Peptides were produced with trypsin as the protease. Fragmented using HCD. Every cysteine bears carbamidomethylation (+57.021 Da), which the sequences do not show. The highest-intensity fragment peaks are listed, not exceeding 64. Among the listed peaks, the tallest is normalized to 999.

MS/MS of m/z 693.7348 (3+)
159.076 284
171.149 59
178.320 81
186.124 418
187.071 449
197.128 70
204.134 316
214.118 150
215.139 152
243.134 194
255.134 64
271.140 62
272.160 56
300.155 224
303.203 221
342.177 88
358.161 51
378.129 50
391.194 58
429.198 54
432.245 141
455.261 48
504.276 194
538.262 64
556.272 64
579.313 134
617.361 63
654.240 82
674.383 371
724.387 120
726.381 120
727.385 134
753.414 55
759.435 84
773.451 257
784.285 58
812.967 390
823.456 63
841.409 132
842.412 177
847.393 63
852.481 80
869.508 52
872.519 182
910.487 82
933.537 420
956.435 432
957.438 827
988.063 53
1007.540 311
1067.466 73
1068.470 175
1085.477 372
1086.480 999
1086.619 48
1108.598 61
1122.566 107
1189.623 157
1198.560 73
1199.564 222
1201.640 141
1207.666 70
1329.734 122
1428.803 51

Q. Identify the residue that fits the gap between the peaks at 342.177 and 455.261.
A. Taking the difference yields 113.084, in agreement with leucine or isoleucine (L/I), residue mass 113.084.

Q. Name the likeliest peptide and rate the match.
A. NVGALPVVKDDVVVGIISER (99%)

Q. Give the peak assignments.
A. 933.54: y18++, 186.12: a2, 812.97: y15++, 674.38: y6, 773.45: y7, 504.28: y4, 872.52: y8, 214.12: b2, 1201.64: y11, 1329.73: y12, 342.18: b4, 1207.67: b12, 617.36: y5, 271.14: b3, 1108.60: b11, 391.19: y3, 429.20: internal DDVV, 869.51: y16++, 1428.80: y13, 455.26: b5, 1086.62: y10
Likely co-fragmented peptide: EGQQLYQIDPSVYEATLK (3+), giving 187.07: b2, 556.27: b5, 724.39: y6, 823.46: y7, 847.39: b7, 910.49: y8, 1007.54: y9, 1122.57: y10